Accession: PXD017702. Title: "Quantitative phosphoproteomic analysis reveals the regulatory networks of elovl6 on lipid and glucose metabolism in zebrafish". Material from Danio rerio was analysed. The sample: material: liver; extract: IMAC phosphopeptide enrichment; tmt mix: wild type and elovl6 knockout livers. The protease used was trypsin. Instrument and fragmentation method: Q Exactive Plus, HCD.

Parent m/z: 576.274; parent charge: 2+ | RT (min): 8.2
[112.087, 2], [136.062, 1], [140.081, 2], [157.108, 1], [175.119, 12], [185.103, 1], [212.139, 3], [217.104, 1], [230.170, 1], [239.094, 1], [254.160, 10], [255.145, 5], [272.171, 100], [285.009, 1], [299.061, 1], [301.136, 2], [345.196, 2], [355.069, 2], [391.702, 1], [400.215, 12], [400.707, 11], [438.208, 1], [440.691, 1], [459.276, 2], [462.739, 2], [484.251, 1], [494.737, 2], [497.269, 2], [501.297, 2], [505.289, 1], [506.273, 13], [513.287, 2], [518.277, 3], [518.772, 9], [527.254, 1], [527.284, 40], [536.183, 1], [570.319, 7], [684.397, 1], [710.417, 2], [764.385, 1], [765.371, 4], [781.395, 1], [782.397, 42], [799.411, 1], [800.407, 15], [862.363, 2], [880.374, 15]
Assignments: 272.171 (y_2) | 782.397 (b_5-H3PO4) | 527.284 (p-H3PO4^2) | 880.374 (b_5) | 175.119 (y_1) | 254.160 (y_2-H2O) | 570.319 (b_3-H3PO4) | 255.145 (y_2-NH3) | 345.196 (b_1) | 112.087 (imm R-NH3) | 501.297 (b_2) | 862.363 (b_5-H2O) | 391.702 (b_5-H3PO4^2) | 230.170 (intact tag) | 440.691 (b_5^2) | 484.251 (y_4) | 536.183 (RS[+79.9663]PD internal) | 157.108 (y_1-H2O)
Match: [+229.1629]-DRS[+79.9663]PDPR (prob. 98%)
Mods: a TMT 6/10/11-plex tag on the N-terminus and phosphorylation on S3
Formula: C41[13C]4H76N14[15N]O18P
Share of listed intensity explained: 70%
Bond coverage: 5 of 6
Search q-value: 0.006
Protein: Tight junction protein ZO-2a isoform X1 (tjp2a, A0A8M3B637)
Location: 289-295
Neutral mass: 1150.533 Da